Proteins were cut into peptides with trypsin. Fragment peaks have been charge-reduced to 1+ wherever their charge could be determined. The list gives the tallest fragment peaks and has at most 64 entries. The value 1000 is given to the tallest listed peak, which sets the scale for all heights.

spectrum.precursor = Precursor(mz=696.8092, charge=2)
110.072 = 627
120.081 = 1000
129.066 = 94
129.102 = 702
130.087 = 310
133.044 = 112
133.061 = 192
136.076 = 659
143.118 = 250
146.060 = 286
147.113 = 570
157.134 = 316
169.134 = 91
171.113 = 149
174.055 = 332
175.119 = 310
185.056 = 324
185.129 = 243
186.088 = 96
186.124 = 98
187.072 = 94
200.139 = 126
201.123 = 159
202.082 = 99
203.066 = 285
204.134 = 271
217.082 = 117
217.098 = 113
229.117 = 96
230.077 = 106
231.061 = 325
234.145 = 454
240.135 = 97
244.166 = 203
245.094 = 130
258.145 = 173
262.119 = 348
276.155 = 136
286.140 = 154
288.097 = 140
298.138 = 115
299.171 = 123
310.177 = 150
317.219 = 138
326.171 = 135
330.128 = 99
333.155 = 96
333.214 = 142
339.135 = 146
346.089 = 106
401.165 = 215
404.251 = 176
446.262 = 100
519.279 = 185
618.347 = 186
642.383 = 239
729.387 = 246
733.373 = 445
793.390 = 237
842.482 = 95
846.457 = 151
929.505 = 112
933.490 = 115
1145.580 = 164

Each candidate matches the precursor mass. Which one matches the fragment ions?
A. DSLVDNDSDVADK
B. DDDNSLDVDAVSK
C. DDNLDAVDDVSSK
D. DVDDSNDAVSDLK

B, peptide DDDNSLDVDAVSK.

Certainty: high, 99%
Peak identities: 129.102 y1-H2O; 130.087 y1-NH3; 147.113 y1; 203.066 a2; 231.061 b2; 234.145 y2; 240.135 int AVS-H2O; 258.145 int AVS; 286.140 int VDA; 330.128 int DVD; 333.214 y3; 346.089 b3; 401.165 int DVDA; 404.251 y4; 519.279 y5; 618.347 y6; 733.373 y7; 846.457 y8; 933.490 y9